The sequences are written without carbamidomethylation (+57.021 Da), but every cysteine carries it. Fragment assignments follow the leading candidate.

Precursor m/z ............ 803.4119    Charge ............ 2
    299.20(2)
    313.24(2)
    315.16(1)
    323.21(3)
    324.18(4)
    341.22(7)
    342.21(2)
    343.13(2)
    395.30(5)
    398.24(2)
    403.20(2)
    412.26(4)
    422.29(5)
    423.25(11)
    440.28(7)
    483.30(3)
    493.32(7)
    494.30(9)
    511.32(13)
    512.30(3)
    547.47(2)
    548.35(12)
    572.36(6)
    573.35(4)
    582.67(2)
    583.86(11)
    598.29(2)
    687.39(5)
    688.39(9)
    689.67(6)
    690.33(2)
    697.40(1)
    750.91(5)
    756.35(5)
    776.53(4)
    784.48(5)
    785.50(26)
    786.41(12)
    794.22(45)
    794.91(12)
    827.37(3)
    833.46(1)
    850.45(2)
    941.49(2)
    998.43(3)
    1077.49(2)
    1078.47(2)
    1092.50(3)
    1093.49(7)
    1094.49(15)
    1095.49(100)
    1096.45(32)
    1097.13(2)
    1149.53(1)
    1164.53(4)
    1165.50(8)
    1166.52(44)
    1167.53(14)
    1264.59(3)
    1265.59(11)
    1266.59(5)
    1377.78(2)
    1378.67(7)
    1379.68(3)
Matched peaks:
598.29	y5
756.35	y7 +GT
827.37	y8 +A
998.43	y10 +GN
1095.49	y11 +P
548.35	y11 2+
1166.52	y12 +A
583.86	y12 2+
1265.59	y13 +V
1378.67	y14 +L
341.22	b3 +QVL
440.28	b4 +V
511.32	b5 +A
850.45	b9
1077.49	y11-H2O
1149.53	y12-NH3
323.21	b3-H2O
324.18	b3-NH3
422.29	b4-H2O
423.25	b4-NH3
493.32	b5-H2O
494.30	b5-NH3
833.46	b9-NH3
313.24	a3
412.26	a4
483.30	a5
794.22	precursor-H2O 2+
512.30	b5 isotope
1096.45	y11 isotope
1167.53	y12 isotope
1266.59	y13 isotope
1379.68	y14 isotope
Best candidate: QVLVAPGNAGTACSEK(+4)
Estimated confidence: 0.99
Chemical formula: C66H108[2H]4N20O24S | Calculated monoisotopic mass: 1604.8130 Da | Error: -2.3 ppm | Matched intensity: 70% | Bonds covered: 8 of 15 | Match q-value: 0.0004 | Protein: Trifunctional purine biosynthetic protein adenosine-3 (GART, P22102) | Residues the ladder does not order: Q1-V2, G7-N8, G10-T11, A12-K16

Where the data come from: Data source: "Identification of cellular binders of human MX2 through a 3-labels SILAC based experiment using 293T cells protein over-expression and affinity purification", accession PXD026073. The biological source of the sample is Homo sapiens. For digestion, trypsin was used. MS instrument: LTQ Orbitrap Velos. MS2 resolution: low (0.5 m/z tolerance).